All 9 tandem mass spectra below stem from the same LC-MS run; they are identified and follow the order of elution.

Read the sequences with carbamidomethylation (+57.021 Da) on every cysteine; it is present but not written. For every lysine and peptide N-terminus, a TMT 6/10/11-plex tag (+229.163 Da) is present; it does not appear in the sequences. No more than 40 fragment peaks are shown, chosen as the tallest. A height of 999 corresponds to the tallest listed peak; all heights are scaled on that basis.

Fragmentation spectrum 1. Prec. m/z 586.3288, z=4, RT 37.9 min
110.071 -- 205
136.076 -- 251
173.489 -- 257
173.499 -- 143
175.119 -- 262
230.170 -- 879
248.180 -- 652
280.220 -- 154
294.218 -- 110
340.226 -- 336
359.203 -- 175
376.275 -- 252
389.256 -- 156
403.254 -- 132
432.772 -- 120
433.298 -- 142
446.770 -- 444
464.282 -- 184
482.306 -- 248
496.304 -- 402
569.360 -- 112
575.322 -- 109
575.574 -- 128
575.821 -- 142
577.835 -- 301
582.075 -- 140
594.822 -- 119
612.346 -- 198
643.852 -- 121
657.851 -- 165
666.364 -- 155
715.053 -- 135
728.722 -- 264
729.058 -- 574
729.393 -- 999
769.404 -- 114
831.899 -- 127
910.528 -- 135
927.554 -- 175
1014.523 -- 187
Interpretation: KSMSVYCTPNKPSR (confidence 99%)
Mods: only the fixed ones; Theoretical neutral mass: 2341.2855 Da; Precursor mass error: +0.3 ppm; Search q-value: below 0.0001
Ion assignments: 175.119 (y1) | 359.203 (y3) | 927.554 (y6) | 464.282 (y6 2+) | 594.822 (y8 2+) | 769.404 (y11 2+) | 294.218 (b1 2+) | 403.254 (b3 2+) | 446.770 (b4 2+) | 496.304 (b5 2+) | 577.835 (b6 2+) | 657.851 (b7 2+) | 910.528 (y6-NH3) | 582.075 (parent-NH3 4+) | 569.360 (internal PNK) | 136.076 (immonium Y) | 230.170 (whole tag)

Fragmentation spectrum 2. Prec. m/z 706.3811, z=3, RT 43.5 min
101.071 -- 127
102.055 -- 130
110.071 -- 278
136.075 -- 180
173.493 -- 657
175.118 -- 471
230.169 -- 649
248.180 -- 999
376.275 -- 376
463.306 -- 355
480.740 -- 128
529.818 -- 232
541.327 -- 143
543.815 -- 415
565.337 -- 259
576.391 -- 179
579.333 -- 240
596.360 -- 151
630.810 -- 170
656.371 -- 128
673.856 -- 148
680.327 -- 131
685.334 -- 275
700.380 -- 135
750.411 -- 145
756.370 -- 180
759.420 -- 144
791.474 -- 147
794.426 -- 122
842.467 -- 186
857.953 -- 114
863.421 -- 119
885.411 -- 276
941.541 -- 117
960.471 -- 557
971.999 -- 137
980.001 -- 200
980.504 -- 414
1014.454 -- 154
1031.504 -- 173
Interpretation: TARPFGVQAPGSTSQVER (confidence 90%)
Mods: only the fixed ones; Theoretical neutral mass: 2116.1228 Da; Precursor mass error: -0.6 ppm; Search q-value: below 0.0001
Ion assignments: 175.118 (y1) | 863.421 (y8) | 960.471 (y9) | 480.740 (y9 2+) | 1031.504 (y10) | 543.815 (b8 2+) | 579.333 (b9 2+) | 656.371 (b11 2+) | 750.411 (b13 2+) | 857.953 (b15 2+) | 541.327 (b3-NH3) | 842.467 (b6-NH3) | 941.541 (b7-NH3) | 700.380 (parent-H2O 3+) | 101.071 (immonium Q) | 102.055 (immonium E) | 230.169 (whole tag)

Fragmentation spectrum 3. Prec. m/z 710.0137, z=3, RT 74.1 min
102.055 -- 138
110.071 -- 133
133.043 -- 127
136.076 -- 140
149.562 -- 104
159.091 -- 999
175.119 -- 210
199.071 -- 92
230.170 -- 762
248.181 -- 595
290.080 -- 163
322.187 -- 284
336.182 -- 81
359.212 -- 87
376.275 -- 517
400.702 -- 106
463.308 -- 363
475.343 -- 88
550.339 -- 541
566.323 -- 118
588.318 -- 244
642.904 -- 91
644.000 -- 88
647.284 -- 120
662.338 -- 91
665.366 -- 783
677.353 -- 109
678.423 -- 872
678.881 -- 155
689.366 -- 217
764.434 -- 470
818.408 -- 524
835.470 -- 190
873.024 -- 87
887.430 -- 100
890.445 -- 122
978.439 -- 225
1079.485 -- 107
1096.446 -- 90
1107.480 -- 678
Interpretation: ETQTECEWAVDSSK (confidence 99%)
Mods: only the fixed ones; Theoretical neutral mass: 2127.0196 Da; Precursor mass error: -0.2 ppm; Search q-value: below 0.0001
Ion assignments: 376.275 (y1) | 463.308 (y2) | 550.339 (y3) | 665.366 (y4) | 764.434 (y5) | 835.470 (y6) | 359.212 (b1) | 588.318 (b3) | 689.366 (b4) | 818.408 (b5) | 978.439 (b6) | 1107.480 (b7) | 1079.485 (a7) | 290.080 (internal EC) | 102.055 (immonium E) | 133.043 (immonium C(cam)) | 159.091 (immonium W) | 230.170 (whole tag)

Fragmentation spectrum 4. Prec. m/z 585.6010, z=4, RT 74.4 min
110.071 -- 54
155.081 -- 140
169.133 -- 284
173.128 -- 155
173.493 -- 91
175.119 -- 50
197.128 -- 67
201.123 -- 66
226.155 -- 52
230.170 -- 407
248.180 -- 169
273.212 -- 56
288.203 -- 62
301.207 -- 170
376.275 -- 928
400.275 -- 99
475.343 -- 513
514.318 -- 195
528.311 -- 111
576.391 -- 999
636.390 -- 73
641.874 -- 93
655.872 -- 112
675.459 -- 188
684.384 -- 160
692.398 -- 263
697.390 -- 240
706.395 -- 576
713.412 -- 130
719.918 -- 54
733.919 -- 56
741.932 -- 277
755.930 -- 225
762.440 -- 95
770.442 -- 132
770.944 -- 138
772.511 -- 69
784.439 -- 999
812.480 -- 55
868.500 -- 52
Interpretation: AVNAAGVSRPSATVGPVTVK (confidence 99%)
Mods: only the fixed ones; Theoretical neutral mass: 2338.3738 Da; Precursor mass error: +0.5 ppm; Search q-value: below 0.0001
Ion assignments: 376.275 (y1) | 475.343 (y2) | 576.391 (y3) | 675.459 (y4) | 772.511 (y5) | 301.207 (b1) | 400.275 (b2) | 514.318 (b3) | 713.412 (b6) | 812.480 (b7) | 528.311 (b9 2+) | 655.872 (b12 2+) | 706.395 (b13 2+) | 755.930 (b14 2+) | 784.439 (b15 2+) | 697.390 (b13-H2O 2+) | 273.212 (a1) | 155.081 (internal GP) | 169.133 (internal PV-CO) | 173.128 (internal TV-CO) | 197.128 (internal PV) | 201.123 (internal TV) | 230.170 (whole tag)

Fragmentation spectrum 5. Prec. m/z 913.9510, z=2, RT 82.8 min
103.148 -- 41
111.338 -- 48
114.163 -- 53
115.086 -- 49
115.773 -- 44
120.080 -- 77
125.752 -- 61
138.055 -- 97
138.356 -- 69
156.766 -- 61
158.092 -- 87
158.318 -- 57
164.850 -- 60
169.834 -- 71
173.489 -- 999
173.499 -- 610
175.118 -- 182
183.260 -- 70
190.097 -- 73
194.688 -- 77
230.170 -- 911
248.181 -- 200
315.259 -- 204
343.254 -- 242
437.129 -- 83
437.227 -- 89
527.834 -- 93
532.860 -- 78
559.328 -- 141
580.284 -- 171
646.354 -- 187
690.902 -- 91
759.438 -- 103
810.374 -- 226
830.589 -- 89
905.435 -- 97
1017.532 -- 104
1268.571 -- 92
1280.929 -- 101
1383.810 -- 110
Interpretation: LSETVEETEGNSFR (confidence 90%)
Mods: only the fixed ones; Theoretical neutral mass: 1825.8897 Da; Precursor mass error: -1.2 ppm; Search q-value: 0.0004
Ion assignments: 175.118 (y1) | 580.284 (y5) | 810.374 (y7) | 1268.571 (y11) | 343.254 (b1) | 559.328 (b3) | 759.438 (b5) | 1017.532 (b7) | 158.092 (y1-NH3) | 315.259 (a1) | 905.435 (parent-NH3 2+) | 120.080 (immonium F) | 230.170 (whole tag)

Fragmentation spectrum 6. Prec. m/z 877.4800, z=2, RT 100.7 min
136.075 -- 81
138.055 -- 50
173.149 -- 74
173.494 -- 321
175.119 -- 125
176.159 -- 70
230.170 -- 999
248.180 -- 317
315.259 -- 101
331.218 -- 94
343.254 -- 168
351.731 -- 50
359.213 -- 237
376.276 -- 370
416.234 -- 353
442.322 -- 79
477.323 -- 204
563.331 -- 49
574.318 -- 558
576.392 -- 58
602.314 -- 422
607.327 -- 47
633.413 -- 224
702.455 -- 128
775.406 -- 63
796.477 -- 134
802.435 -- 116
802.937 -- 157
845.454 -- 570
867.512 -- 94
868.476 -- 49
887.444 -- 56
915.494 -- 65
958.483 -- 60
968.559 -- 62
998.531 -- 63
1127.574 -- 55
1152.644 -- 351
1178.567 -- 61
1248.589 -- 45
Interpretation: EGWPSTAYGVTK (confidence 99%)
Mods: only the fixed ones; Theoretical neutral mass: 1752.9452 Da; Precursor mass error: +0.1 ppm; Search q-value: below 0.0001
Ion assignments: 376.276 (y1) | 477.323 (y2) | 576.392 (y3) | 633.413 (y4) | 796.477 (y5) | 867.512 (y6) | 968.559 (y7) | 1152.644 (y9) | 359.213 (b1) | 416.234 (b2) | 602.314 (b3) | 887.444 (b6) | 958.483 (b7) | 1178.567 (b9) | 331.218 (a1) | 574.318 (a3) | 868.476 (parent-H2O 2+) | 136.075 (immonium Y) | 230.170 (whole tag)

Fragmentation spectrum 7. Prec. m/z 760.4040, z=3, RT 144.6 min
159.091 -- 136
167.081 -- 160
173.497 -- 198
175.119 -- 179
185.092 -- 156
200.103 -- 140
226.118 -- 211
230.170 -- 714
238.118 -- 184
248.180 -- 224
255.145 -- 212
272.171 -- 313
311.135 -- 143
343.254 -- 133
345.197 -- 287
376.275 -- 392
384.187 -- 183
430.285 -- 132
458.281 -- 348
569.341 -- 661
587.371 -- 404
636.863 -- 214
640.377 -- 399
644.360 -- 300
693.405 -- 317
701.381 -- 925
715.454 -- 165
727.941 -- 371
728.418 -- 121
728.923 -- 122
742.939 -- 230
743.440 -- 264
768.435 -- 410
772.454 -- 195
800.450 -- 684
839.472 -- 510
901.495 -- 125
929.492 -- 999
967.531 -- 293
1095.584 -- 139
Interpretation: DIWGVEPSAQQAQAPSLPR (confidence 99%)
Mods: only the fixed ones; Theoretical neutral mass: 2278.1909 Da; Precursor mass error: -0.3 ppm; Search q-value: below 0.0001
Ion assignments: 175.119 (y1) | 272.171 (y2) | 569.341 (y5) | 640.377 (y6) | 768.435 (y7) | 839.472 (y8) | 967.531 (y9) | 1095.584 (y10) | 345.197 (b1) | 458.281 (b2) | 644.360 (b3) | 701.381 (b4) | 800.450 (b5) | 929.492 (b6) | 255.145 (y2-NH3) | 430.285 (a2) | 772.454 (a5) | 901.495 (a6) | 167.081 (internal PS-H2O) | 185.092 (internal PS) | 200.103 (internal AQ) | 384.187 (internal PSAQ) | 159.091 (immonium W) | 230.170 (whole tag)

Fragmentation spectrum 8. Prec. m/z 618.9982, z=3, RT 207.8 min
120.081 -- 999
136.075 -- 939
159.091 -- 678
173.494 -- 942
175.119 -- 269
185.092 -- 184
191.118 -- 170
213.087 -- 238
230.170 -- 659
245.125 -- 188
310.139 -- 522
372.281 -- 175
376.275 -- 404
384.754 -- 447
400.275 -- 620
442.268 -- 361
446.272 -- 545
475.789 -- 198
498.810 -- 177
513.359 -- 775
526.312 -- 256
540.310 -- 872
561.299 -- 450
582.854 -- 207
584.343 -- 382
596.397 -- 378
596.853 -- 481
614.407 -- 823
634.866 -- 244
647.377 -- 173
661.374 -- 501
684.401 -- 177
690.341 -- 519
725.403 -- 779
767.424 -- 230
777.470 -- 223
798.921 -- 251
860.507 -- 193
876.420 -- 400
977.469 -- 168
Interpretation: GLLTYTTWEDALSR (confidence 99%)
Mods: only the fixed ones; Theoretical neutral mass: 1853.9726 Da; Precursor mass error: +0.1 ppm; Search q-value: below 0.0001
Ion assignments: 175.119 (y1) | 446.272 (y4) | 561.299 (y5) | 690.341 (y6) | 876.420 (y7) | 977.469 (y8) | 400.275 (b2) | 513.359 (b3) | 614.407 (b4) | 777.470 (b5) | 245.125 (y2-NH3) | 596.397 (b4-H2O) | 860.507 (b6-H2O) | 372.281 (a2) | 136.075 (immonium Y) | 159.091 (immonium W) | 230.170 (whole tag)

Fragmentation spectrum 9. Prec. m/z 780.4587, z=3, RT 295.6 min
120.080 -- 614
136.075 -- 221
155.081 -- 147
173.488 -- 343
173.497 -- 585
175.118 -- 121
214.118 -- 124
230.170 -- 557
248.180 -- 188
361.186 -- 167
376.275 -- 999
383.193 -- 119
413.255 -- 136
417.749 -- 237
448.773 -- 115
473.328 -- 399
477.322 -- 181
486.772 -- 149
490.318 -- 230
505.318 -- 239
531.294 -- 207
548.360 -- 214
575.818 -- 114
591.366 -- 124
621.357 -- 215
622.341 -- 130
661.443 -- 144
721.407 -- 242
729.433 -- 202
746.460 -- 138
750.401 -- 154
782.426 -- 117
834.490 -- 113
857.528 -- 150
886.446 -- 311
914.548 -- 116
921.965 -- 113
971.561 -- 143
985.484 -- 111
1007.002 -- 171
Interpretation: YSAAVLSSAAATVSAVLATK (confidence 90%)
Mods: only the fixed ones; Theoretical neutral mass: 2338.3514 Da; Precursor mass error: +1.2 ppm; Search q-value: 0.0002
Ion assignments: 376.275 (y1) | 477.322 (y2) | 548.360 (y3) | 661.443 (y4) | 622.341 (b4) | 721.407 (b5) | 834.490 (b6) | 214.118 (internal AAA) | 136.075 (immonium Y) | 230.170 (whole tag)

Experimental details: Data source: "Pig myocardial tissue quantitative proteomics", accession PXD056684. Organism of origin: Sus scrofa domesticus. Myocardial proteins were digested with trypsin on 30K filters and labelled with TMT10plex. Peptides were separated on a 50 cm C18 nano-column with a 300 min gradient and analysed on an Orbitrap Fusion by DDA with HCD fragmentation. Sample conditions: strain: Large White; material: myocardial tissue. Protease for the digest: trypsin. Recorded with HCD fragmentation (instrument: Orbitrap Fusion).